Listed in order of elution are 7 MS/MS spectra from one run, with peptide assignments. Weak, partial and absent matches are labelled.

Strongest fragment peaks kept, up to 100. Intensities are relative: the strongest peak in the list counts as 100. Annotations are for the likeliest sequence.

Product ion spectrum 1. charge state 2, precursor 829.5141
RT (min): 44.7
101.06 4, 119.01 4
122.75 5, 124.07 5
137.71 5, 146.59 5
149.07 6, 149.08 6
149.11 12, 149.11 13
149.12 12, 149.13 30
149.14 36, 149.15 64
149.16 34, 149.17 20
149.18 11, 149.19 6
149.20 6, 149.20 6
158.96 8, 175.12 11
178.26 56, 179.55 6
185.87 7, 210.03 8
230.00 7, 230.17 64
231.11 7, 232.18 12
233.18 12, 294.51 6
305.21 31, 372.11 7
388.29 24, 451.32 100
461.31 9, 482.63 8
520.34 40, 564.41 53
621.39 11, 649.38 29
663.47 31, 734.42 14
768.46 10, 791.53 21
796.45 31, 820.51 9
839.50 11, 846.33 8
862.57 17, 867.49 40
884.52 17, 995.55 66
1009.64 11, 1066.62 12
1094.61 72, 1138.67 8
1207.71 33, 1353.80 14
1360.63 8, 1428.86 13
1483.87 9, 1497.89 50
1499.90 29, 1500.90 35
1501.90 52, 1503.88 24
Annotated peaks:
451.32 → y1
564.41 → y2
663.47 → y3
791.53 → y4
862.57 → y5
1009.64 → y6
520.34 → b2
649.38 → b3
796.45 → b4
867.49 → b5
995.55 → b6
1094.61 → b7
1207.71 → b8
621.39 → a3
768.46 → a4
839.50 → a5
1066.62 → a7
820.51 → p-18(2+)
305.21 → cleaved tag
Possible identities:
#1 SK[TMTpro]EFAQVIK[TMTpro] 99%
Modified residues: a TMTpro tag on K2 and a TMTpro tag on K9; Calculated monoisotopic mass: 1657.0060 Da; Matched intensity: 43%

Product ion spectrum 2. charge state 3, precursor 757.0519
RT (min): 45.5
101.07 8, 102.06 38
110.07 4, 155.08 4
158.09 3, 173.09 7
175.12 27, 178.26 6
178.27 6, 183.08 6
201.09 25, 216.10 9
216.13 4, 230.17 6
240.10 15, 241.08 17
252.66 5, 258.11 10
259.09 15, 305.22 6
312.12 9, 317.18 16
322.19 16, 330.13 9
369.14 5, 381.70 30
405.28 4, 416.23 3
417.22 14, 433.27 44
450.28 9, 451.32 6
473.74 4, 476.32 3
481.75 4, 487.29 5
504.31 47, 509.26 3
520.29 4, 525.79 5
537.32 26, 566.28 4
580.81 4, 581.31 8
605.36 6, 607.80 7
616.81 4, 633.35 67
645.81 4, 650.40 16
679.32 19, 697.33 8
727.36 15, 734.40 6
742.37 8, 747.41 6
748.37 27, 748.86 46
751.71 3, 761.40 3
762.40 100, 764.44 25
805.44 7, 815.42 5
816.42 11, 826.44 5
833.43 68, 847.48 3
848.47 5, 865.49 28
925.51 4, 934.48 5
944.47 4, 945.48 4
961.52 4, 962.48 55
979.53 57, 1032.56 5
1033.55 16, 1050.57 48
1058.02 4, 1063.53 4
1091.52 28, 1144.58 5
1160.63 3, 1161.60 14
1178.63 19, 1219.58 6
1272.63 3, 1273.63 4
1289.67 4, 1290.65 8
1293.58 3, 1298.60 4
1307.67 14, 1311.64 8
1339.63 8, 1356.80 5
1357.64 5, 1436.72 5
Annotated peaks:
451.32 → y1
1050.57 → y7
525.79 → y7(2+)
1178.63 → y8
1307.67 → y9
1436.72 → y10
433.27 → b1
504.31 → b2
633.35 → b3
762.40 → b4
833.43 → b5
962.48 → b6
1091.52 → b7
1219.58 → b8
1032.56 → y7-18
1033.55 → y7-17
1160.63 → y8-18
1161.60 → y8-17
580.81 → y8-18(2+)
581.31 → y8-17(2+)
1289.67 → y9-18
1290.65 → y9-17
487.29 → b2-17
815.42 → b5-18
944.47 → b6-18
405.28 → a1
476.32 → a2
605.36 → a3
734.40 → a4
805.44 → a5
934.48 → a6
1063.53 → a7
173.09 → internal AE-28
183.08 → internal AE-18
201.09 → internal AE
216.10 → internal QS
240.10 → internal EQ-18
241.08 → internal EE-18
258.11 → internal EQ
259.09 → internal EE
312.12 → internal AEE-18
330.13 → internal AEE
101.07 → Imm-Q
102.06 → Imm-E
305.22 → cleaved tag
945.48 → b6-18 M+1
Possible identities:
#1 [TMTpro]-QAEEAEEQSN[Ammonia-loss]TNLSK[TMTpro] 35%
#2 [TMTpro]-QAEEAEEQSNTN[Ammonia-loss]LSK[TMTpro] 35%
Too few site-determining ions to place the modification firmly.

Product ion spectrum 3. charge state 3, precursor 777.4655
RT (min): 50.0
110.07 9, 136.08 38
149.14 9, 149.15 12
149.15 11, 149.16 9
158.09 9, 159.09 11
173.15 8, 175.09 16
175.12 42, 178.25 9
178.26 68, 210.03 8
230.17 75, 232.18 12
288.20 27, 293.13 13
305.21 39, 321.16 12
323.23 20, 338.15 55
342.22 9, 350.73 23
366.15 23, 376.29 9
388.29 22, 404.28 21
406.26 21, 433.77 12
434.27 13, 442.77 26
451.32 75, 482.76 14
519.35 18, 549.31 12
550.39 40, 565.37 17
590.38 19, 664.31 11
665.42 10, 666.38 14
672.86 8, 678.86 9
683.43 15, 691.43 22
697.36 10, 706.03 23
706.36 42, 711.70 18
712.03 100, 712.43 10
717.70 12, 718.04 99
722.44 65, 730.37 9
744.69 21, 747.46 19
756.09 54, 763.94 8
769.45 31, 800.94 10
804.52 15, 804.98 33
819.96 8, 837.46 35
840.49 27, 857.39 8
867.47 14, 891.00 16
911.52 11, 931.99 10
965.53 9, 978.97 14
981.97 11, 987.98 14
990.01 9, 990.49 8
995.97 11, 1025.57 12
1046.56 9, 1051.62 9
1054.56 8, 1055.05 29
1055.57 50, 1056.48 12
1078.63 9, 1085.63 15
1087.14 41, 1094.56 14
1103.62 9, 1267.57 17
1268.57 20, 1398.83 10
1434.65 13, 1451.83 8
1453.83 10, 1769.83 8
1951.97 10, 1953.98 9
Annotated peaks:
451.32 → y1
550.39 → y2
665.42 → y3
722.44 → y4
837.46 → y5
965.53 → y6
1094.56 → y7
763.94 → y8(2+)
406.26 → b1
519.35 → b2
590.38 → b3
691.43 → b4
804.52 → b5
683.43 → b7(2+)
747.46 → b8(2+)
804.98 → b9(2+)
891.00 → b11(2+)
305.21 → cleaved tag
Possible identities:
#1 [TMTpro]-TLATIK[TMTpro]EQN[Deamidated]GDVK[TMTpro] 99%
Modified residues: a TMTpro tag on the N-terminus, a TMTpro tag on K6, deamidation on N9 and a TMTpro tag on K13; Calculated monoisotopic mass: 2329.3675 Da; Matched intensity: 23%

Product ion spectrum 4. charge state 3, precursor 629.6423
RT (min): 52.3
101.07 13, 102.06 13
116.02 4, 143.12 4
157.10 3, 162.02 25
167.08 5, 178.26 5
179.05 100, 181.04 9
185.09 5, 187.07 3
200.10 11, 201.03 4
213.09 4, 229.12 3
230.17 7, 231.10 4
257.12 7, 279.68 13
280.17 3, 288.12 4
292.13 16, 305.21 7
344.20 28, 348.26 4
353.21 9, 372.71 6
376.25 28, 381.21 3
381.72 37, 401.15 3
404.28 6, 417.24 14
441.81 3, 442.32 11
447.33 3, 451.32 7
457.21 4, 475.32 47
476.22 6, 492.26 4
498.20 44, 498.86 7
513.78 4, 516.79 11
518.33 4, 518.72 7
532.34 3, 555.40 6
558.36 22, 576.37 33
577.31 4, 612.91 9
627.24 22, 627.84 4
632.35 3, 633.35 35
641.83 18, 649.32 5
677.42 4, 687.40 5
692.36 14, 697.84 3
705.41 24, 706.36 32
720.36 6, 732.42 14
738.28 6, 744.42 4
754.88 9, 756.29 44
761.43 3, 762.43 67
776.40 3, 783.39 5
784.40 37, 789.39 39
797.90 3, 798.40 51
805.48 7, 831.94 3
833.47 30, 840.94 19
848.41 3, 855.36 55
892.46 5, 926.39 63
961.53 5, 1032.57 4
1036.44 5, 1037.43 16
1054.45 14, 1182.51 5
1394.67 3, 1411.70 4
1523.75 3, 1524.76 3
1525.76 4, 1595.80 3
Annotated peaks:
179.05 → y1
292.13 → y2
476.22 → y4
756.29 → y6
855.36 → y7
926.39 → y8
1054.45 → y9
1182.51 → y11
376.25 → b1
475.32 → b2
576.37 → b3
705.41 → b4
762.43 → b5
833.47 → b6
961.53 → b7
1032.57 → b8
1411.70 → b11
1595.80 → b13
738.28 → y6-18
1036.44 → y9-18
1037.43 → y9-17
558.36 → b3-18
687.40 → b4-18
744.42 → b5-18
1394.67 → b11-17
348.26 → a1
447.33 → a2
677.42 → a4
805.48 → a6
157.10 → internal PS-28
167.08 → internal PS-18
185.09 → internal PS
187.07 → internal EG
200.10 → internal AQ
213.09 → internal TE-18
231.10 → internal TE
257.12 → internal GAQ
288.12 → internal TEG
101.07 → Imm-Q
102.06 → Imm-E
305.21 → cleaved tag
Possible identities:
#1 [TMTpro]-AVTEGAQAVEEPSIC[Carbamidomethyl] with a sodium ion in place of a proton (+21.982 Da); the site is not settled 90%

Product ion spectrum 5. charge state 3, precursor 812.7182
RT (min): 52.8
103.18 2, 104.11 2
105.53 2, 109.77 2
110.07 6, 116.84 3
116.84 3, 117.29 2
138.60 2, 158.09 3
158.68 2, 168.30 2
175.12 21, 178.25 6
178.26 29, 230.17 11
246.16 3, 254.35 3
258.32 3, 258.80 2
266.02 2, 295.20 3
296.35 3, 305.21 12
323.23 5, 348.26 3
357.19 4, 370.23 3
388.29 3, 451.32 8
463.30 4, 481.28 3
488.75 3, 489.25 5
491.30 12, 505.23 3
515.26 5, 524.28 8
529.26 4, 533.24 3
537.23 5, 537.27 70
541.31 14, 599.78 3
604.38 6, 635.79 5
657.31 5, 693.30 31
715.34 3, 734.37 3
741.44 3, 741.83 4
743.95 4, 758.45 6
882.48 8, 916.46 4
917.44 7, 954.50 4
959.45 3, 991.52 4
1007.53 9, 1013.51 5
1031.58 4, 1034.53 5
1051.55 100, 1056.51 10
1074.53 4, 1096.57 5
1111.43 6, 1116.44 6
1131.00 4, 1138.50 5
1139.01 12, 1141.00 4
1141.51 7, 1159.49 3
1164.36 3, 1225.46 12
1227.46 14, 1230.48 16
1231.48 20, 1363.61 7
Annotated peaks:
175.12 → y1
246.16 → y2
541.31 → y5
954.50 → y9
1051.55 → y10
491.30 → b1
604.38 → b2
741.44 → b3
635.79 → b7(2+)
693.30 → b8(2+)
741.83 → b9(2+)
158.09 → y1-17
524.28 → y5-17
1034.53 → y10-17
463.30 → a1
110.07 → Imm-H
305.21 → cleaved tag
Possible identities:
#1 [TMTpro]-WLHC[Carbamidomethyl]MTDDPPTTNPPTAR + a sodium ion in place of a proton (+21.982 Da) (site open) 90%

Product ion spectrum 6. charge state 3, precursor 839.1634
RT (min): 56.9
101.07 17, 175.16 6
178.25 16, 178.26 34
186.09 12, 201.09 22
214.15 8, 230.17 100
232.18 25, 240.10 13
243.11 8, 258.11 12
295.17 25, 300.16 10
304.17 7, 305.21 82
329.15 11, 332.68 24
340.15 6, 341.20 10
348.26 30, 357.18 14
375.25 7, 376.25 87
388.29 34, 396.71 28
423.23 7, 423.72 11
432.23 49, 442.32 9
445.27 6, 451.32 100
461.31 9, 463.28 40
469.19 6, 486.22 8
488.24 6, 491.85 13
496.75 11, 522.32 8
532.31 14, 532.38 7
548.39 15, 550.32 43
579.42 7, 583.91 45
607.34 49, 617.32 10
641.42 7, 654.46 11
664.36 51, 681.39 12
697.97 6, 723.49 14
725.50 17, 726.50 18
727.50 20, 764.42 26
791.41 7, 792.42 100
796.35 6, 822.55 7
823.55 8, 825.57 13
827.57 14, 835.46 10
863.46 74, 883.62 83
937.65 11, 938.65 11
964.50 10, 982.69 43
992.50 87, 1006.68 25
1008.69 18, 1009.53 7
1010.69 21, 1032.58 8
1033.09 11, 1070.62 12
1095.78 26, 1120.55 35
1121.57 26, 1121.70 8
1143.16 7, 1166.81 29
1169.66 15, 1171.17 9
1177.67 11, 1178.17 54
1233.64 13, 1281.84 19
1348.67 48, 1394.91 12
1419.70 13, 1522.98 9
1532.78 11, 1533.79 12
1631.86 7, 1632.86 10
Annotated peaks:
451.32 → y1
883.62 → y2
442.32 → y2(2+)
982.69 → y3
491.85 → y3(2+)
1095.78 → y4
548.39 → y4(2+)
1166.81 → y5
583.91 → y5(2+)
1070.62 → y14(2+)
376.25 → b1
863.46 → b6
1533.79 → b12
1632.86 → b13
1033.09 → b14(2+)
348.26 → a1
240.10 → internal TS[Dehydrated]S-18
258.11 → internal TS[Dehydrated]S
101.07 → Imm-Q
305.21 → cleaved tag
Possible identities:
#1 [TMTpro]-ALGM[Oxidation]TS[Dehydrated]SQDRALVK[TMTpro]K[TMTpro] 30%
#2 [TMTpro]-ALGM[Oxidation]T[Dehydrated]SSQDRALVK[TMTpro]K[TMTpro] 25%
#3 [TMTpro]-ALGM[Oxidation]TSSQD[Dehydrated]RALVK[TMTpro]K[TMTpro] 20%
#4 [TMTpro]-ALGM[Oxidation]TSS[Dehydrated]QDRALVK[TMTpro]K[TMTpro] 10%
Too few site-determining ions to place the modification firmly.

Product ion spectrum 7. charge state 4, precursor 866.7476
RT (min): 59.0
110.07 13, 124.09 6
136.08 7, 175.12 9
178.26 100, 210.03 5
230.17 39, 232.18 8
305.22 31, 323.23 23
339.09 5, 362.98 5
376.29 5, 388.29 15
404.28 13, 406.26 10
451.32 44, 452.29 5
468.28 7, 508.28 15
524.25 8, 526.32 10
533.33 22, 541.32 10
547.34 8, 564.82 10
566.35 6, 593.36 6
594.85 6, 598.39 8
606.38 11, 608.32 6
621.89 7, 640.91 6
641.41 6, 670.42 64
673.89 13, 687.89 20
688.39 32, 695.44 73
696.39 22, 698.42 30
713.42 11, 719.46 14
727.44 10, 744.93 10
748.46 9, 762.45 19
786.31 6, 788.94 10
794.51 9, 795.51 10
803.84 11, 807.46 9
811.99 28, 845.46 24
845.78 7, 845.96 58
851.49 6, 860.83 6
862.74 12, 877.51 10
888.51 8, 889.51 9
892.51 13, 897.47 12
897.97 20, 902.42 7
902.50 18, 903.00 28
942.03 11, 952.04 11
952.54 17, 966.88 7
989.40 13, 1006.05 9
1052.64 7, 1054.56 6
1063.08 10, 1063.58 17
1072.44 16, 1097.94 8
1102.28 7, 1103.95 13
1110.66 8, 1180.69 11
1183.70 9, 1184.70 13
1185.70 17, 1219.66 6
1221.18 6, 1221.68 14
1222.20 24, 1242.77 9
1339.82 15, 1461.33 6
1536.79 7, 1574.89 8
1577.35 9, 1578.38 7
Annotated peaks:
451.32 → y1
566.35 → y2
713.42 → y3
1242.77 → y5
621.89 → y5(2+)
1339.82 → y6
670.42 → y6(2+)
727.44 → y7(2+)
406.26 → b1
606.38 → b3
719.46 → b4
640.91 → b6(2+)
698.42 → b7(2+)
762.45 → b8(2+)
811.99 → b9(2+)
877.51 → b10(2+)
942.03 → b11(2+)
1006.05 → b12(2+)
1063.08 → b13(2+)
966.88 → b17(3+)
696.39 → y3-17
1054.56 → b13-17(2+)
889.51 → internal PPK[TMTpro]FD
305.22 → cleaved tag
641.41 → b6(2+) M+1
1063.58 → b13(2+) M+1
Possible identities:
#1 [TMTpro]-TVTIK[TMTpro]EDQVMQ[Deamidated]QNPPK[TMTpro]FDK[TMTpro] 80%
#2 [TMTpro]-TVTIK[TMTpro]EDQVMQQ[Deamidated]NPPK[TMTpro]FDK[TMTpro] 15%
Too few site-determining ions to place the modification firmly.

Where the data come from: Organism: Mus musculus. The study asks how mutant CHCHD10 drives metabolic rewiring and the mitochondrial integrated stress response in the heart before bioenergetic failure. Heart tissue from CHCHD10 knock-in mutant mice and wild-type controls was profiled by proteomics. Enzyme: trypsin. Peptides were fragmented with HCD and the spectra were recorded on Orbitrap Fusion Lumos.